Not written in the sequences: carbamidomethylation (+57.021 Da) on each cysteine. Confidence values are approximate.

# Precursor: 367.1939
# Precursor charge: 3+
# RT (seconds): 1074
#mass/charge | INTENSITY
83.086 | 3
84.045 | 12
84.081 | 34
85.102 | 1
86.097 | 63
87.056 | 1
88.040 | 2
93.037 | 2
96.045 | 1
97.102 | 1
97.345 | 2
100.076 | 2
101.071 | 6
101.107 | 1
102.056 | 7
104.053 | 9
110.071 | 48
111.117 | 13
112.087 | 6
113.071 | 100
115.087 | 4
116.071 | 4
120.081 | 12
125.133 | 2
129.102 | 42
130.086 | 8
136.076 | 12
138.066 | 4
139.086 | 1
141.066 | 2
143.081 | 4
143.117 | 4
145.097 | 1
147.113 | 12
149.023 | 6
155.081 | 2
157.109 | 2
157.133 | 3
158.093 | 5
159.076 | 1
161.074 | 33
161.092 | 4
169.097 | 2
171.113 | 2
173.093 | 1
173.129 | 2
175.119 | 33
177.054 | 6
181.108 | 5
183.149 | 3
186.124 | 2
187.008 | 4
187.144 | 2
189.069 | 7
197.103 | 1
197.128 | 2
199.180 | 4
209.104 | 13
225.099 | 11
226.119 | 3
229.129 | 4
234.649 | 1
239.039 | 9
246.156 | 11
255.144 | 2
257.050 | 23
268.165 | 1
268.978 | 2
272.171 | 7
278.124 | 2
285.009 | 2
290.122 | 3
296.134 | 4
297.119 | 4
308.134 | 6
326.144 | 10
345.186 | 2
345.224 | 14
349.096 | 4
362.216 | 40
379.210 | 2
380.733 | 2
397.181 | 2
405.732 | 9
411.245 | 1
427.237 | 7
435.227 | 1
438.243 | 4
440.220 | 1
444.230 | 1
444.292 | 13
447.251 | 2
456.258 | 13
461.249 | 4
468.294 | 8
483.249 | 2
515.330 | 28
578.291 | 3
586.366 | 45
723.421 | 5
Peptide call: GMTSHAAVVAR
Chance of being right: 0.99
Mods: none
Precursor error: -0.5 ppm
Explained intensity: 39%
Bond coverage: 9 of 10
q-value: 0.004
Measured neutral mass: 1098.560 Da
Order not shown by the fragments: G1-M2
Explained peaks:
y1 175.119
y2 246.156
y3 345.224
y4 444.292
y5 515.330
y6 586.366
y7 723.421
y7 2+ 362.216
y8 2+ 405.732
y9 2+ 456.258
b2 189.069
y1-H2O 157.109
y1-NH3 158.093
y2-NH3 229.129
y9-H2O 2+ 447.251
a2 161.074
internal SHA-H2O 278.124
internal SHA 296.134
internal TSH-H2O 308.134
internal TSH 326.144
internal HAAV 379.210
internal TSHA 397.181
Imm-M 104.053
Imm-H 110.071
Imm-R-NH3 112.087

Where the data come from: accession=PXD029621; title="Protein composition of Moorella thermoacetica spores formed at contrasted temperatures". Sample origin: Moorella thermoacetica ATCC 39073. Sample conditions: strain: ATCC 39073; material: spores; treatment: sporulation at 55 °C; medium: meat liver agar; extract: total spore protein extract. The peptides result from digestion with trypsin. These are HCD spectra acquired on Exactive Plus.